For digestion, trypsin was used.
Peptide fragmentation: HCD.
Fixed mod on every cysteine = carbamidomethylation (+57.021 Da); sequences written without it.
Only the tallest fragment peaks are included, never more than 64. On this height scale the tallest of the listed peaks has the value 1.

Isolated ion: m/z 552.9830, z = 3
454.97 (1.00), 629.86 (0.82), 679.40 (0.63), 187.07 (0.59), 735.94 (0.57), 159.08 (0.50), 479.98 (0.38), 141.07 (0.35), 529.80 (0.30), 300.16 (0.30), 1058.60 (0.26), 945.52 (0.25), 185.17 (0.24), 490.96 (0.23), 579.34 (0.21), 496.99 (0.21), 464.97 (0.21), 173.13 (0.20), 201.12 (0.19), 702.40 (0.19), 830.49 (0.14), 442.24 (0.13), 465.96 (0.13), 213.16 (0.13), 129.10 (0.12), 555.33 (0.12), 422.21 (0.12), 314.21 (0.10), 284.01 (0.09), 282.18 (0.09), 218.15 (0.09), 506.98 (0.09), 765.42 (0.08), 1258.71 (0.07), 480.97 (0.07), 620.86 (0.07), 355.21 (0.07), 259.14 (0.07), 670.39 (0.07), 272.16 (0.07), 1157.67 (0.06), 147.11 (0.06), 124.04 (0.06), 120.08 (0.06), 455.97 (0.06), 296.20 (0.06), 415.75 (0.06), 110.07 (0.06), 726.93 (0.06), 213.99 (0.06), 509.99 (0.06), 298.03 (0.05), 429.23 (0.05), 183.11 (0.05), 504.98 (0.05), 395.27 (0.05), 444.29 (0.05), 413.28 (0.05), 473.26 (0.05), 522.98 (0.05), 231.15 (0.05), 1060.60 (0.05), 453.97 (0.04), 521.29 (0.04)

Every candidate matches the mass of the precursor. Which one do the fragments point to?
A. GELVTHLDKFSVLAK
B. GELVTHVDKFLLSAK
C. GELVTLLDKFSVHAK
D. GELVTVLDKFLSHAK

Option: D; peptide: GELVTVLDKFLSHAK. Matched b and y fragment ions: 10 for A, 10 for B, 11 for C and 20 for D.

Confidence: confident, 99%
Peaks accounted for: 147.11: y1, 218.15: y2, 355.21: y3, 442.24: y4, 555.33: y5, 702.40: y6, 830.49: y7, 415.75: y7++, 945.52: y8, 473.26: y8++, 1058.60: y9, 529.80: y9++, 1157.67: y10, 579.34: y10++, 1258.71: y11, 629.86: y11++, 679.40: y12++, 735.94: y13++, 490.96: y13+++, 187.07: b2, 300.16: b3, 129.10: y1-H2O, 201.12: y2-NH3, 521.29: y9-NH3++, 620.86: y11-H2O++, 670.39: y12-H2O++, 726.93: y13-H2O++, 159.08: a2, 272.16: a3, 185.17: LV-CO internal, 213.16: LV internal, 296.20: LVT-H2O internal, 314.21: LVT internal, 413.28: LVTV internal, 429.23: TVLD internal, 110.07: imm(H), 120.08: imm(F)